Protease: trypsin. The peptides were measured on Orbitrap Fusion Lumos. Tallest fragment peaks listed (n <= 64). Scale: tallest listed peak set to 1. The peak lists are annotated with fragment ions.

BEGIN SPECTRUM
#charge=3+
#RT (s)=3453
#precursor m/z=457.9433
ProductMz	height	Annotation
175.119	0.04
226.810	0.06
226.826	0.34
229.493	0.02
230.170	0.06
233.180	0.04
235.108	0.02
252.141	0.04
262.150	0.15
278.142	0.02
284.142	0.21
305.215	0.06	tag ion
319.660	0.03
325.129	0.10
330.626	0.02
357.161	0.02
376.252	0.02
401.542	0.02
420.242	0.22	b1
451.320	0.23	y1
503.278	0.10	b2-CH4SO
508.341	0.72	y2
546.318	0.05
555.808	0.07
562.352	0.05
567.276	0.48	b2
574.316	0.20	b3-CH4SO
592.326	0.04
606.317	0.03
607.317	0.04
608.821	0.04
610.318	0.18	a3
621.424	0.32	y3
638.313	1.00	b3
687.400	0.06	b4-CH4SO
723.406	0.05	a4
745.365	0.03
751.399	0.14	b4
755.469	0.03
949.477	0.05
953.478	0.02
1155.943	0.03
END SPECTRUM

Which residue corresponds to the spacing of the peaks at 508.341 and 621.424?
Measured gap 113.083 versus residue mass 113.084: a match to leucine or isoleucine (L/I).

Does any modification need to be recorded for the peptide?
Yes. What should be reported: a TMTpro tag on the N-terminus, oxidation on M2 and a TMTpro tag on K7.

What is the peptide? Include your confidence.
(tmtpro)-DM(ox)ALLGK(tmtpro) - 99%

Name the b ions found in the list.
b1, b2, b3 and b4.